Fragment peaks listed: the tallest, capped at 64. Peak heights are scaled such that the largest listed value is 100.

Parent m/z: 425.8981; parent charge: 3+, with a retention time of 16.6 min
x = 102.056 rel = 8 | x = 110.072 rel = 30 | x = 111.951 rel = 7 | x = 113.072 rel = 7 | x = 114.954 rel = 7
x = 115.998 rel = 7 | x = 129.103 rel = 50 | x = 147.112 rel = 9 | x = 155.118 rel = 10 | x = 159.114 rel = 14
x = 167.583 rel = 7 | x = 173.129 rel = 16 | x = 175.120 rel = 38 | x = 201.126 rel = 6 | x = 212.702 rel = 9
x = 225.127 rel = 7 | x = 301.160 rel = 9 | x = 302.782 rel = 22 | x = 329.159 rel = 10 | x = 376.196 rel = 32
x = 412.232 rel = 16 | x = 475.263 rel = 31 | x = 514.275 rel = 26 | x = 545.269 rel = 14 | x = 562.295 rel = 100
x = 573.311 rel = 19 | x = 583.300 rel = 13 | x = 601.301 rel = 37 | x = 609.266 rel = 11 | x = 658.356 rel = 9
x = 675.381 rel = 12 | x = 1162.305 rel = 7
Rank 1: DGRKGSISVNSR (prob. 0.99)
Modifications: none; Formula: C50H90N20O19; Calculated mass: 1274.6691 Da; Explained intensity: 62%; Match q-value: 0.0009; Order not shown by the fragments: D1-R3, K4-G5, N10-S11
Matched peaks: 562.30 is y5, 175.12 is y1, 601.30 is b6, 376.20 is y3, 475.26 is y4, 514.28 is b5, 573.31 is a6, 173.13 is int(SI-28), 545.27 is y5-17, 583.30 is b6-18, 675.38 is y6, 329.16 is b3, 301.16 is b6(2+), 658.36 is y6-17, 201.13 is int(SI)

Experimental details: Species in the dataset: Mus musculus and Rattus norvegicus. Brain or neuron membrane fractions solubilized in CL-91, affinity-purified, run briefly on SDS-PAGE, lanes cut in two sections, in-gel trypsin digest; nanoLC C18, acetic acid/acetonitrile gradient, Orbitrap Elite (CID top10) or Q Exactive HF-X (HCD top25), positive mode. Digested with trypsin. Fragmentation type: HCD.